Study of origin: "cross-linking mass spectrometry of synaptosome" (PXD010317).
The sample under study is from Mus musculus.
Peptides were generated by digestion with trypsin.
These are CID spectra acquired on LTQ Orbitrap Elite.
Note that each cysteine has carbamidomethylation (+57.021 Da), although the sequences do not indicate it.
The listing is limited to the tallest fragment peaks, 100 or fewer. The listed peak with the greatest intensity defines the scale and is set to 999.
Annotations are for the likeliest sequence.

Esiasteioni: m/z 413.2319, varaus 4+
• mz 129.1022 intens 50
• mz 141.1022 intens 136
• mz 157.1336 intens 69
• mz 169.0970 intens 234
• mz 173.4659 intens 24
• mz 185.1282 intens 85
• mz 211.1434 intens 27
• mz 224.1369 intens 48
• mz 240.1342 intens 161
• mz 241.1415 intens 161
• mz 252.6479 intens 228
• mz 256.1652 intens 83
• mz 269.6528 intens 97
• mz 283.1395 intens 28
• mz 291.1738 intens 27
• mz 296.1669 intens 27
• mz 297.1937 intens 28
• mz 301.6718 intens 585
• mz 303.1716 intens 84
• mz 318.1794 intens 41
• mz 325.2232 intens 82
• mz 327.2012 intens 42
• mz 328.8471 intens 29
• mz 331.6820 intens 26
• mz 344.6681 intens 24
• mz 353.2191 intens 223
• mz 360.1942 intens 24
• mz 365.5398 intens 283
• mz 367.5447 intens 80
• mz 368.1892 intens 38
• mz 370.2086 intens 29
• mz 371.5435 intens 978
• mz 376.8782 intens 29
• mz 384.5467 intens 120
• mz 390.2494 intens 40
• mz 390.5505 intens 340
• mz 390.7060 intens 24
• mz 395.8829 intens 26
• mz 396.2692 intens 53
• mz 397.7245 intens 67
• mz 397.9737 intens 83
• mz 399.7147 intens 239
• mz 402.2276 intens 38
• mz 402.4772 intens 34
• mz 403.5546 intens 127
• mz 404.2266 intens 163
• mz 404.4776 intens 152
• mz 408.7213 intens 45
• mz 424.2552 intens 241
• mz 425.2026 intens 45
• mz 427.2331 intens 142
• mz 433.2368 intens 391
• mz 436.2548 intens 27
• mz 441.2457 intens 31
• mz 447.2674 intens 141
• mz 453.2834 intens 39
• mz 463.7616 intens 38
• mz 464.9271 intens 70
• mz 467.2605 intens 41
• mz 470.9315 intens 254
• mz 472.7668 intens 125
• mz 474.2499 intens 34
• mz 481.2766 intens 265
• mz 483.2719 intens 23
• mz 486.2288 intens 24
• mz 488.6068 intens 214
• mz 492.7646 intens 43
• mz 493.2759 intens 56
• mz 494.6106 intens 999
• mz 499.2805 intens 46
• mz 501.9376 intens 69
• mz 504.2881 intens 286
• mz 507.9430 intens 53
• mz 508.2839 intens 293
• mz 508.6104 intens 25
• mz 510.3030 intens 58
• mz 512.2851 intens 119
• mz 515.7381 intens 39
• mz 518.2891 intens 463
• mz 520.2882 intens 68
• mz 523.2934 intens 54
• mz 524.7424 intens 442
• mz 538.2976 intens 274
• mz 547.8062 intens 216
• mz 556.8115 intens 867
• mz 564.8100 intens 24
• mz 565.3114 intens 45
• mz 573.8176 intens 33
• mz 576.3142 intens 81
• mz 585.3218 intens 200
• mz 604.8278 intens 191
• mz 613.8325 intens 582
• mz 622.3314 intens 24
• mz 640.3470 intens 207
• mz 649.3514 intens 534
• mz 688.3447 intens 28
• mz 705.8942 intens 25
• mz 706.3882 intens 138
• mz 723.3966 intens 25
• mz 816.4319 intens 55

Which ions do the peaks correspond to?
390.25: y3 +SRK
447.27: y4 +G
224.14: y4++
504.29: y5 +G
252.65: y5++
303.17: y6++ +T
331.68: y7++ +G
360.19: y8++ +G
816.43: y9 +P
408.72: y9++
472.77: y10++ +K
508.28: y11++ +A
556.81: y12++ +P
371.54: y12+++
585.32: y13++ +G
390.55: y13+++
613.83: y14++ +G
649.35: y15++ +A
433.24: y15+++
705.89: y16++ +L
470.93: y16+++
494.61: y17+++ +A
518.29: y18+++ +A
169.10: b2 +PA
240.13: b3 +A
353.22: b4 +L
424.26: b5 +A
481.28: b6 +G
538.30: b7 +G
706.39: b9 +PA
523.29: b13++
573.82: b14++ +T
501.94: b18+++
129.10: y1-H2O
399.71: y9-H2O++
463.76: y10-H2O++
499.28: y11-H2O++
547.81: y12-H2O++
576.31: y13-H2O++
604.83: y14-H2O++
640.35: y15-H2O++
520.29: b7-H2O
564.81: b14-H2O++
141.10: a2
325.22: a4
453.28: a6
510.30: a7
157.13: internal AL-CO
185.13: internal AL
256.17: internal AAL
283.14: internal AGGP
297.19: internal PAK
327.20: internal AALA

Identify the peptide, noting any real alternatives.
PAALAGGPAKPGGTGGSRK (confidence 0.99)

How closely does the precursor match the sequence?
Compared with the calculated m/z (413.2325), the error amounts to -1.5 ppm.

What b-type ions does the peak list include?
b2, b3, b4, b5, b6, b7, b9, b13, b14 and b18.

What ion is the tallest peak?
mz=494.6106; ion=y17+++; description=the last 17 residues (ALAGGPAKPGGTGGSRK), charge 3+